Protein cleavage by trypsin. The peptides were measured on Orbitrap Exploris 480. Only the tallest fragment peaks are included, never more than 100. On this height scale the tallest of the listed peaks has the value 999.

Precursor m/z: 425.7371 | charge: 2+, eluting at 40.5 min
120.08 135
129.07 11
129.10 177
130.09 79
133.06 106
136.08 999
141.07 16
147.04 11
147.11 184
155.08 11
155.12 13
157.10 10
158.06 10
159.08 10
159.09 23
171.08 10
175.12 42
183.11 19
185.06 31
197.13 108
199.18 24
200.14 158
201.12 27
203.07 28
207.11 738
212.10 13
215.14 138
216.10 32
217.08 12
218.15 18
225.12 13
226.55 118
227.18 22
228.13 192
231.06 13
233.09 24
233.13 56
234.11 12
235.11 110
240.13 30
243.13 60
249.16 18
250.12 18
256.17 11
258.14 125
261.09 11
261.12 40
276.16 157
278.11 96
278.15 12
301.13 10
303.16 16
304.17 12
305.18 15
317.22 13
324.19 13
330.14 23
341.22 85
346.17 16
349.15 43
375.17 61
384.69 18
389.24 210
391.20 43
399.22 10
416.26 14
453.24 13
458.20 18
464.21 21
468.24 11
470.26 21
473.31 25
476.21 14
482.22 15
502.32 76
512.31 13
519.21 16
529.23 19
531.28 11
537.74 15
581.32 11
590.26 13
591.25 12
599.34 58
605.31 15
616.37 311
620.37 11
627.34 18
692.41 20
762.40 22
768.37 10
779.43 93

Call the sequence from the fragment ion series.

The precursor is at m/z 425.7371, its charge is 2+, and its neutral mass is 849.460 Da.

With water plus a proton (19.018) as the starting point, the y ladder from the C-terminus reads:
y1 147.11: +128.09 = K
y2 276.16: +129.05 = E
y3 389.24: +113.08 = L/I
y4 502.32: +113.08 = L/I
y5 616.37: +114.05 = N
y6 779.43: +163.06 = Y
Intact peptide (MH+) less the final y ion: 71.04 = A

Take a proton (1.007) as the start and read the b series from the N-terminus:
b2 235.11: +234.10 = a mass that would fit A + Y, or F + S, or H + P
b3 349.15: +114.04 = N

The matched peptide is AYNILEK, calculated mass 849.460 Da. The ladders do not distinguish L from I.

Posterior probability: 0.99
Ions assigned: 147.11 y1, 276.16 y2, 389.24 y3, 502.32 y4, 616.37 y5, 779.43 y6, 235.11 b2, 349.15 b3, 129.10 y1-H2O, 130.09 y1-NH3, 258.14 y2-H2O, 599.34 y5-NH3, 762.40 y6-NH3, 207.11 a2, 199.18 internal IL-CO, 200.14 internal NI-CO, 215.14 internal LE-CO, 225.12 internal LE-H2O, 227.18 internal IL, 228.13 internal NI, 243.13 internal LE, 250.12 internal YN-CO, 278.11 internal YN, 341.22 internal NIL, 391.20 internal YNI, 470.26 internal NILE, 136.08 imm Y